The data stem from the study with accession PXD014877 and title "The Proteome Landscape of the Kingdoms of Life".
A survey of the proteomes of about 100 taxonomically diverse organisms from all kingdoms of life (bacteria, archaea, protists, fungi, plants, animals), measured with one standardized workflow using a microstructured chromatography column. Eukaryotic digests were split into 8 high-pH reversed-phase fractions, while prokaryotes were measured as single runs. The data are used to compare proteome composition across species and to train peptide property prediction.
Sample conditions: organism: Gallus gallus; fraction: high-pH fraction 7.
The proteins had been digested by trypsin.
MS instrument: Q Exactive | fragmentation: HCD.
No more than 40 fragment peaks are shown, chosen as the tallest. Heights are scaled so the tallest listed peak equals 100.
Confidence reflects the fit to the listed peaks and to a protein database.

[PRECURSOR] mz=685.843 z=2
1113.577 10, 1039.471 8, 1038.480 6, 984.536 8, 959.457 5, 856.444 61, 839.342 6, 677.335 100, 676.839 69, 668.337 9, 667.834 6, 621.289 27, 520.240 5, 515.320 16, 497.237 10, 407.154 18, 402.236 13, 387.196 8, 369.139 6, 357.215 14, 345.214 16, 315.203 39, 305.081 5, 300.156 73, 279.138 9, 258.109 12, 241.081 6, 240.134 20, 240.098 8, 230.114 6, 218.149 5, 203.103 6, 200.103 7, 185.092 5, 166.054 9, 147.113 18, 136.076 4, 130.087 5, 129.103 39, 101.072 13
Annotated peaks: 147.11 (y1 +K), 218.15 (y2 +A), 315.20 (y3 +P), 402.24 (y4 +S), 515.32 (y5 +I), 856.44 (y8 +PED), 984.54 (y9 +K), 1113.58 (y10 +E), 258.11 (b2 +QE), 129.10 (y1-H2O), 130.09 (y1-NH3), 240.10 (b2-H2O), 241.08 (b2-NH3), 369.14 (b3-H2O), 497.24 (b4-H2O), 839.34 (b7-NH3), 1038.48 (b9-H2O), 101.07 (a1), 230.11 (a2), 676.84 (prec-H2O++), 677.34 (prec-NH3++), 185.09 (internal SP)
Top candidate: QEEKPEDISPAK, secure
Chemical formula: C58H95N15O23 | Calculated mass: 1369.6725 Da | Intensity explained: 65% | Bonds covered: 8 of 11 | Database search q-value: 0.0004 | Observed mass: 1369.671 Da | Order not shown by the fragments: Q1-E2, P5-D7